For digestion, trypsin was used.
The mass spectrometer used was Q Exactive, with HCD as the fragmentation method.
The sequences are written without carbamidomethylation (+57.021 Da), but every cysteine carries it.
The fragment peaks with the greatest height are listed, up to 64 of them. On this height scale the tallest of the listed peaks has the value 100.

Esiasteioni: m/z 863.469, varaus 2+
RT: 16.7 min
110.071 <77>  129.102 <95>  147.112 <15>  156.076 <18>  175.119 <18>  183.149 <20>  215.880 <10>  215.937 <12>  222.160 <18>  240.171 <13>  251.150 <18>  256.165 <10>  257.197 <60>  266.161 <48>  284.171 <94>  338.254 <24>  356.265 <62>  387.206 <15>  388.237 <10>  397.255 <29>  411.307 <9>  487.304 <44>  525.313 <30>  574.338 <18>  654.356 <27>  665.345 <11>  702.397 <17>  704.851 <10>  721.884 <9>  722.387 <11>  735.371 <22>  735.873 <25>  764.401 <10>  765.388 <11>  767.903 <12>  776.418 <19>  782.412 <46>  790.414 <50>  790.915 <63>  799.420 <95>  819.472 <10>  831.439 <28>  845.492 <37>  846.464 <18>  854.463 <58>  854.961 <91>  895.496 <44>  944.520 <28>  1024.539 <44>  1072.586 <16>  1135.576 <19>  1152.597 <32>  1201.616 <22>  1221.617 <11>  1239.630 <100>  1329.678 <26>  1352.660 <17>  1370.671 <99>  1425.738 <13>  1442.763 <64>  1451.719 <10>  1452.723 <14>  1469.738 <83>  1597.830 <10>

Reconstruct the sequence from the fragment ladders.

The precursor's neutral mass is 1724.923 Da, given m/z 863.469 and charge 2+.

y ions, from the C-terminus, starting at water plus a proton (19.018):
y1 147.112: +128.094 = K
y2 284.171: +137.059 = H
y3 397.255: +113.084 = L/I
y4 525.313: +128.058 = Q
y5 654.356: +129.043 = E
y6 782.412: +128.056 = Q
y7 895.496: +113.084 = L/I
y8 1024.539: +129.043 = E
y9 1152.597: +128.058 = Q
y10 1239.630: +87.033 = S
y11 1370.671: +131.041 = M
y12 1469.738: +99.067 = V
y13 1597.830: +128.092 = K
What is left from the last y ion to MH+: 128.10 = K

b ladder from the N-terminus, baseline proton = 1.007:
b2 257.197: +256.190 = maybe K + K
b3 356.265: +99.068 = V
b4 487.304: +131.039 = M
b5 574.338: +87.034 = S
b6 702.397: +128.059 = Q
b7 831.439: +129.042 = E
b8 944.520: +113.081 = L/I
b9 1072.586: +128.066 = Q
b10 1201.616: +129.030 = E
b11 1329.678: +128.062 = Q
b12 1442.763: +113.085 = L/I
Spacing between the final b ion and MH+ minus water: 265.16 = a gap consistent with H + K

Peptide match KKVMSQEIQEQLHK; calc. mass 1724.924 Da. The masses do not tell L from I, so that choice is not read from the ladders.

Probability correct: 0.99
Fragment assignments: 147.11: y1; 284.17: y2; 397.26: y3; 525.31: y4; 654.36: y5; 782.41: y6; 895.50: y7; 1024.54: y8; 1152.60: y9; 1239.63: y10; 1370.67: y11; 1469.74: y12; 735.37: y12^2; 1597.83: y13; 799.42: y13^2; 257.20: b2; 356.27: b3; 487.30: b4; 574.34: b5; 702.40: b6; 831.44: b7; 944.52: b8; 1072.59: b9; 1201.62: b10; 1329.68: b11; 665.35: b11^2; 1442.76: b12; 721.88: b12^2; 790.41: b13^2; 129.10: y1-18; 266.16: y2-18; 764.40: y6-18; 765.39: y6-17; 1135.58: y9-17; 1221.62: y10-18; 1352.66: y11-18; 1451.72: y12-18; 1452.72: y12-17; 240.17: b2-17; 338.25: b3-18; 1425.74: b12-17; 854.46: precursor-18^2; 854.96: precursor-17^2; 251.15: LH internal; 110.07: Imm-H; 722.39: b12^2 iso1; 735.87: y12^2 iso1; 790.92: b13^2 iso1